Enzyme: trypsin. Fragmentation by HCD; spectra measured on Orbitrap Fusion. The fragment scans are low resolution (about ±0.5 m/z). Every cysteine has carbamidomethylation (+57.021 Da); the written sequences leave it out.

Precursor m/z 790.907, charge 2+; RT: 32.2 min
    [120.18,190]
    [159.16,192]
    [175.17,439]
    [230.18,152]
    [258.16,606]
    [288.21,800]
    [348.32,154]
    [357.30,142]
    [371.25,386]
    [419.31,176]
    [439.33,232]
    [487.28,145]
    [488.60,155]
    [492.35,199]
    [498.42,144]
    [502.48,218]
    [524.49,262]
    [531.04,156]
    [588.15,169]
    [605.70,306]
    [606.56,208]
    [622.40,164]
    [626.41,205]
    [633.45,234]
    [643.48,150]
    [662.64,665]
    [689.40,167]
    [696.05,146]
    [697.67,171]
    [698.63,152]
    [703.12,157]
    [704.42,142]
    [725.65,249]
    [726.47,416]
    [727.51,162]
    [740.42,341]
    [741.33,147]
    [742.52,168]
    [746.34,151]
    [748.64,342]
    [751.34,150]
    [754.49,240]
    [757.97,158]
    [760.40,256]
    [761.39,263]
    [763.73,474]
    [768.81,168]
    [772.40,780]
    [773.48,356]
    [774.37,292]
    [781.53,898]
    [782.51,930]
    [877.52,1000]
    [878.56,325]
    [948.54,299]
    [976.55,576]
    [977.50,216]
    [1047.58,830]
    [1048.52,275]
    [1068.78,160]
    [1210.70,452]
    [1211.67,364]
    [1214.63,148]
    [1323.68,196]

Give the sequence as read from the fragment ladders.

The uncharged mass of the precursor at m/z 790.907 (2+) is 1579.799 Da.

y ladder (C-terminus first), start = water + proton (19.018):
y1 175.17: +156.15 = R
y? 498.42: +323.25 = a gap consistent with C(+57.02) + Y, or H + W
y? 626.41: +127.99 = K/Q
y? 740.42: +114.01 = N
y? 877.52: +137.10 = H
y? 976.55: +99.03 = V
y? 1047.58: +71.03 = A
y? 1210.70: +163.12 = Y
y? 1323.68: +112.98 = L/I
Going from the last y ion to the whole peptide (MH+): 257.13 = a gap consistent with A + W, or C(+57.02) + P, or E + K/Q, or R + T

b ladder, starting at 1.007 for a proton, read from the N-terminus:
b2 258.16: +257.15 = a gap consistent with A + W, or C(+57.02) + P, or E + K/Q, or R + T
b3 371.25: +113.09 = L/I
b? 704.42: +333.17 = a gap consistent with F + W, or M(+15.99) + W

Combined: [257.15 Da]LYAVHN(K/Q)[323.25 Da]R. These steps give only the mass of each gap. L = Leu or Ile.

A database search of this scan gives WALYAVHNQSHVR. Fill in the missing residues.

WA accounts for the 257.15 gap (calc. 257.116).
SHV accounts for the 323.25 gap (calc. 323.159).
The whole peptide comes to 1579.801 Da, against 1579.799 measured.

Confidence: 99%
Marked peaks:
- y1 +R, 175.17
- y4 +SHV, 498.42
- y5 +Q, 626.41
- y6 +N, 740.42
- y7 +H, 877.52
- y7++, 439.33
- y8 +V, 976.55
- y9 +A, 1047.58
- y9++, 524.49
- y10 +Y, 1210.70
- y10++, 605.70
- y11 +L, 1323.68
- y11++, 662.64
- b2 +WA, 258.16
- b3 +L, 371.25
- b6 +YAV, 704.42
- a2, 230.18
- y6 iso1, 741.33
- y7 iso1, 878.56
- y8 iso1, 977.50
- y9 iso1, 1048.52
- y10 iso1, 1211.67